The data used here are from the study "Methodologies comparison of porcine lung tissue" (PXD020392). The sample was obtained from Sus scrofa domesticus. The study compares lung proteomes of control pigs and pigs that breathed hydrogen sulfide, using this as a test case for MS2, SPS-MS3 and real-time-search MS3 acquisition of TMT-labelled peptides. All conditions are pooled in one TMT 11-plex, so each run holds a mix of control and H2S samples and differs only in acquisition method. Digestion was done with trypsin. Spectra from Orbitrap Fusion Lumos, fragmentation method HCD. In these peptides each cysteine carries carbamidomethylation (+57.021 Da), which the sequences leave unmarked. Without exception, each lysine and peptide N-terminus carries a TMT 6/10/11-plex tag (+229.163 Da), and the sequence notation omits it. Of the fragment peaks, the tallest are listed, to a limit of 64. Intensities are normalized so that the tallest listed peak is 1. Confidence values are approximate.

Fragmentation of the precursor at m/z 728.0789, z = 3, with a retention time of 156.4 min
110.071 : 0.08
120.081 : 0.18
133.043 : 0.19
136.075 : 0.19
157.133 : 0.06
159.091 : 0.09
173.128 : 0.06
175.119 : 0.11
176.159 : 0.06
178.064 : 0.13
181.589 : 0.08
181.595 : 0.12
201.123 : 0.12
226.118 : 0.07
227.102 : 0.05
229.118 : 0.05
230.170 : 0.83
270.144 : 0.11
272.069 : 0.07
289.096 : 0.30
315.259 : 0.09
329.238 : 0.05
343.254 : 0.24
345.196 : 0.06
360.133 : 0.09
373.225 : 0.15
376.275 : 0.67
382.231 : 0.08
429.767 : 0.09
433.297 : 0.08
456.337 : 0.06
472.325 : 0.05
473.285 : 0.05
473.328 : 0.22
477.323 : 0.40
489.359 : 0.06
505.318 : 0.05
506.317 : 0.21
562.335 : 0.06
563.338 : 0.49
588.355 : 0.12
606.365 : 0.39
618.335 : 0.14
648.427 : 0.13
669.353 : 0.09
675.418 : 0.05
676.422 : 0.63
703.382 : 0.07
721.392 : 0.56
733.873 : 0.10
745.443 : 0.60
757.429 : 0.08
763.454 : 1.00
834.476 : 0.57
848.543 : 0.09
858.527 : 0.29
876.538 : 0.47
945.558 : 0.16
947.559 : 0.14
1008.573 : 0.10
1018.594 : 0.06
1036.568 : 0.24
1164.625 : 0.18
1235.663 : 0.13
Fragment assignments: y1 +K (376.275) | y2 +T (477.323) | y3 +E (606.365) | y4 +D (721.392) | y5 +L (834.476) | y6 +I (947.559) | y7 +A (1018.594) | b1 +L (343.254) | b2 +Y (506.317) | b3 +G (563.338) | b4 +I (676.422) | b5 +S (763.454) | b6 +L (876.538) | b7 +C (1036.568) | b8 +Q (1164.625) | b9 +A (1235.663) | y3-H2O (588.355) | y4-H2O (703.382) | b5-H2O (745.443) | b6-H2O (858.527) | a1 (315.259) | a4 (648.427) | a6 (848.543) | a7 (1008.573) | int. IS-CO (173.128) | int. IS (201.123) | int. LD (229.118) | int. CQ (289.096) | int. CQA (360.133) | C(cam) immonium (133.043) | Y immonium (136.075) | tag ion (230.170)
Interpretation: LYGISLCQAILDETK (very strong)
PTMs: only the fixed ones | Elemental formula: C92[13C]8H166N20[15N]2O29S | Precursor mass error: +1.3 ppm | Share of listed intensity explained: 77% | Bonds covered: 14 of 14 | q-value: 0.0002 | Measured neutral mass: 2181.215 Da | Order not shown by the fragments: none